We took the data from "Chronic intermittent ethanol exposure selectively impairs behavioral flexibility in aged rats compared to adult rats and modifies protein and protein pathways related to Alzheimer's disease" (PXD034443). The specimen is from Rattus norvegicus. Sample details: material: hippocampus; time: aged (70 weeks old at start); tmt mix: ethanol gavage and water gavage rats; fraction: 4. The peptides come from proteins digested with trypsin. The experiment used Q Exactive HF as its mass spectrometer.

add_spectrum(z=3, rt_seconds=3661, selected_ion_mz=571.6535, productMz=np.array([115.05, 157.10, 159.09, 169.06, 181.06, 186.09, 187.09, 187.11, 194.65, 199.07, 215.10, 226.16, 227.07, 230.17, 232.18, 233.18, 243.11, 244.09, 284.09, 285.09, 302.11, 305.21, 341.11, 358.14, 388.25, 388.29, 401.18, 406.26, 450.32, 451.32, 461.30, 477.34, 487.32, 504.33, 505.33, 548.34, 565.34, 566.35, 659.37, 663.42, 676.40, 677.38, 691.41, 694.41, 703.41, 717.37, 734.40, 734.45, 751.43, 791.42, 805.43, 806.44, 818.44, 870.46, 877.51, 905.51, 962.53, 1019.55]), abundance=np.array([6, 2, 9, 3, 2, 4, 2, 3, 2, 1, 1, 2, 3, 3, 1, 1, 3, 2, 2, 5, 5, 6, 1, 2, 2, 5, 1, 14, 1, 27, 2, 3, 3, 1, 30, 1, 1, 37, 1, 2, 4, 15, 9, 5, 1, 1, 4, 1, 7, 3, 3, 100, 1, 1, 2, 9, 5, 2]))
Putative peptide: [+304.2071]-TVWDVGGQDK[+304.2071]
Probability correct: 99%
PTMs: a TMTpro tag on the N-terminus and a TMTpro tag on K10
Molecular formula: C64[13C]14H123N15[15N]4O23
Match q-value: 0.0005
Measured neutral mass: 1711.939 Da
Termini: one end was not made by the enzyme
Annotation: 451.32 y1 | 226.16 y1^2+ | 566.35 y2 | 694.41 y3 | 751.43 y4 | 406.26 b1 | 505.33 b2 | 691.41 b3 | 806.44 b4 | 905.51 b5 | 962.53 b6 | 1019.55 b7 | 548.34 y2-H2O | 676.40 y3-H2O | 677.38 y3-NH3 | 734.40 y4-NH3 | 791.42 y5-NH3 | 487.32 b2-H2O | 477.34 a2 | 663.42 a3 | 877.51 a5 | 115.05 internal GG | 157.10 internal VG | 186.09 internal GQ | 187.11 internal DV-CO | 215.10 internal DV | 243.11 internal GGQ | 244.09 internal QD | 302.11 internal WD | 358.14 internal GGQD | 401.18 internal VWD | 159.09 immonium W | 305.21 cleaved tag